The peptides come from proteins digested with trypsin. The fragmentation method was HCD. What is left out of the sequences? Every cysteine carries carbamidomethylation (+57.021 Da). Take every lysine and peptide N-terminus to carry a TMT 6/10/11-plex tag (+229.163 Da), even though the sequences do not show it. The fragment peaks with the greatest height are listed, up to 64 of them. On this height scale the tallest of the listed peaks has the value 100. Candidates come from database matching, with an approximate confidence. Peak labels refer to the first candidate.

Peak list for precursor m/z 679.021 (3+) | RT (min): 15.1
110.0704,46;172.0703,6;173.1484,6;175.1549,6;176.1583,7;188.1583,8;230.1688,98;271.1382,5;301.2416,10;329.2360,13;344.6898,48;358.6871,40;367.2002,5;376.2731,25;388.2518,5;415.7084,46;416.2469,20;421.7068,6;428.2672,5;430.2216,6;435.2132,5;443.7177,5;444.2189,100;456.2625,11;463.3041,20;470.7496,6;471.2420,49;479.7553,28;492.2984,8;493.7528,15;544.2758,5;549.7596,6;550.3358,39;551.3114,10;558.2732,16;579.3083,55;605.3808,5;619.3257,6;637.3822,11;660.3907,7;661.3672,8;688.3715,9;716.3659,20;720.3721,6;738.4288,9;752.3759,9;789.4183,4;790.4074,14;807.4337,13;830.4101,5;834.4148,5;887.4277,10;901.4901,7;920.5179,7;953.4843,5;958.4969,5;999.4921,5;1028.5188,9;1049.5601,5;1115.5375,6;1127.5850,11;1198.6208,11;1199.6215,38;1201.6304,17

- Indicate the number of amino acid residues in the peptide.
  The peptide has 13 residues.

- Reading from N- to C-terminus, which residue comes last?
  Lysine (K)

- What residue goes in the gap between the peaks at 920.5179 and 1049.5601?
  Gap 129.0422: glutamate (E), residue mass 129.0426.

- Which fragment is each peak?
  110.0704 (immonium H); 172.0703 (NG internal); 230.1688 (intact tag); 271.1382 (NGV internal); 358.6871 (b3^2); 376.2731 (y1); 388.2518 (a1); 415.7084 (b4^2); 416.2469 (b1); 435.2132 (b5-H2O^2); 444.2189 (b5^2); 463.3041 (y2); 493.7528 (b6^2); 549.7596 (b7-NH3^2); 550.3358 (y3); 551.3114 (a2); 558.2732 (b7^2); 579.3083 (b2); 661.3672 (y4-H2O); 688.3715 (a3); 716.3659 (b3); 720.3721 (y11-NH3^2); 789.4183 (y5-H2O); 790.4074 (y5-NH3); 807.4337 (y5); 830.4101 (b4); 887.4277 (b5); 920.5179 (y6); 1049.5601 (y7); 1115.5375 (b7)

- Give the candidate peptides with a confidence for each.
  WYHNGVELQESSK, firm, 99%

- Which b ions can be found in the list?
  b1, b2, b3, b4, b5, b6 and b7.

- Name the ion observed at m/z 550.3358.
  m/z 550.3358 is assigned as y3, that is, the last 3 residues (SSK), charge 1+.

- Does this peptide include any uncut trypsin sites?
  Missed cleavages: none.

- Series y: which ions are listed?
  y1, y2, y3, y5, y6 and y7.